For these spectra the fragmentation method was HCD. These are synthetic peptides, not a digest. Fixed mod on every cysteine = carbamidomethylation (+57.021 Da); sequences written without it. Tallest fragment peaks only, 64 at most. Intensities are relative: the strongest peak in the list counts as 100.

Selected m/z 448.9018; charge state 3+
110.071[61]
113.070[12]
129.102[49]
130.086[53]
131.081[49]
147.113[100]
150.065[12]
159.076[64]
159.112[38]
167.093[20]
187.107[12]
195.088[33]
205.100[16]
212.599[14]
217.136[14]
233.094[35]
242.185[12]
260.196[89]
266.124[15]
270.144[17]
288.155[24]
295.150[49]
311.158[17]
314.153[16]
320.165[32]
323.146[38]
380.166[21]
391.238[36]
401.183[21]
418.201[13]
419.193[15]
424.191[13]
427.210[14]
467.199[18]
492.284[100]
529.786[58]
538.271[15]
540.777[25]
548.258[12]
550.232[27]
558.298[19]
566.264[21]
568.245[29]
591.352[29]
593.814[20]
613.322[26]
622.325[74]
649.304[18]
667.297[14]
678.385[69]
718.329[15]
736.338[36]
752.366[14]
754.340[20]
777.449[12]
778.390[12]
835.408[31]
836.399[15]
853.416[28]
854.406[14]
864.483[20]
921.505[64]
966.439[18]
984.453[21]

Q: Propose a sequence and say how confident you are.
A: TGAGHGSVSVTMIK
How sure: near certain, 99%

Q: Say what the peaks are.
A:
- 147.113: y1+
- 260.196: y2+
- 391.238: y3+
- 492.284: y4+
- 591.352: y5+
- 678.385: y6+
- 777.449: y7+
- 864.483: y8+
- 921.505: y9+
- 529.786: y10++
- 558.298: y11++
- 593.814: y12++
- 622.325: y13++
- 159.076: b2+
- 424.191: b5+
- 212.599: b5++
- 568.245: b7+
- 754.340: b9+
- 853.416: b10+
- 427.210: b10++
- 129.102: y1-H2O+
- 130.086: y1-NH3+
- 242.185: y2-H2O+
- 613.322: y13-H2O++
- 550.232: b7-H2O+
- 649.304: b8-H2O+
- 736.338: b9-H2O+
- 835.408: b10-H2O+
- 418.201: b10-H2O++
- 131.081: a2+
- 159.112: internal SV-CO
- 167.093: internal GH-CO
- 187.107: internal SV
- 195.088: internal GH
- 205.100: internal TM-CO
- 233.094: internal TM
- 266.124: internal AGH
- 270.144: internal SVT-H2O
- 288.155: internal SVT
- 323.146: internal GAGH
- 419.193: internal SVTM
- 110.071: H immonium